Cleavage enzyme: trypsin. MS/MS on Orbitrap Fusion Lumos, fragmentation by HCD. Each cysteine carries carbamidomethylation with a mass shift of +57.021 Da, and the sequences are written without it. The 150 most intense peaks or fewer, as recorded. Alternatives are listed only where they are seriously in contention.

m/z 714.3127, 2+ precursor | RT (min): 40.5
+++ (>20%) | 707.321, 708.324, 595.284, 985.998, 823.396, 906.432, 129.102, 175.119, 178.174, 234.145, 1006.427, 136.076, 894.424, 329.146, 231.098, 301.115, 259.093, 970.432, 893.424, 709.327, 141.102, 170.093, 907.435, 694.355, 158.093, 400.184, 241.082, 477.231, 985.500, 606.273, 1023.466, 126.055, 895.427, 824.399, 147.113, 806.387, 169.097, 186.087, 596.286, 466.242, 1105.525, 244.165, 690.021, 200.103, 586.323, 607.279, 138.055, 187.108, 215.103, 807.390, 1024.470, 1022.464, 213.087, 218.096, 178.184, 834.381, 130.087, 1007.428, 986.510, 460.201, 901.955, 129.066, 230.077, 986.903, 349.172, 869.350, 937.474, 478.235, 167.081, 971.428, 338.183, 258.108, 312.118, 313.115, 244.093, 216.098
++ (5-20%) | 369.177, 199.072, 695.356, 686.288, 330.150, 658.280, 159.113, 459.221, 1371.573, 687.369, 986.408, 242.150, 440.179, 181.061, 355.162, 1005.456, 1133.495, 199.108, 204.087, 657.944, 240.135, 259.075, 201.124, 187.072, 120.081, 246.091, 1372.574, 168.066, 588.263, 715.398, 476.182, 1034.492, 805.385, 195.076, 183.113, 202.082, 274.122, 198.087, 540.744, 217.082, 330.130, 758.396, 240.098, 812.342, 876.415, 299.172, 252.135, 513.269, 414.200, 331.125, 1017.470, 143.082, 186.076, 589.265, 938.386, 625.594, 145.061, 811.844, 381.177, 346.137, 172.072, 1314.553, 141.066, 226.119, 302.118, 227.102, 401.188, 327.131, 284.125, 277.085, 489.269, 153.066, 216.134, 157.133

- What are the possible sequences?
  EEAQM[Oxidation]EVEQYR, very strong

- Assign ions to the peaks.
  136.076 imm Y, 158.093 y1-NH3, 175.119 y1, 231.098 a2, 241.082 b2-H2O, 259.093 b2, 312.118 b3-H2O, 329.146 internal-EAQ, 330.130 b3, 330.150 internal-EAQ iso1, 338.183 y2, 440.179 b4-H2O, 466.242 y3, 476.182 internal-EAQM[Oxidation], 540.744 y8-H2O^2, 595.284 y4, 596.286 y4 iso1, 694.355 y5, 695.356 y5 iso1, 805.385 y6-H2O, 823.396 y6, 824.399 y6 iso1, 906.432 y7-CH4SO, 907.435 y7-CH4SO iso1, 970.432 y7, 971.428 y7 iso1, 1034.492 y8-CH4SO, 1105.525 y9-CH4SO

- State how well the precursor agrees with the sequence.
  Since the calculated m/z is 714.3090, the error works out to +5.2 ppm.

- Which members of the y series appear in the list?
  y1, y2, y3, y4, y5, y6 and y7.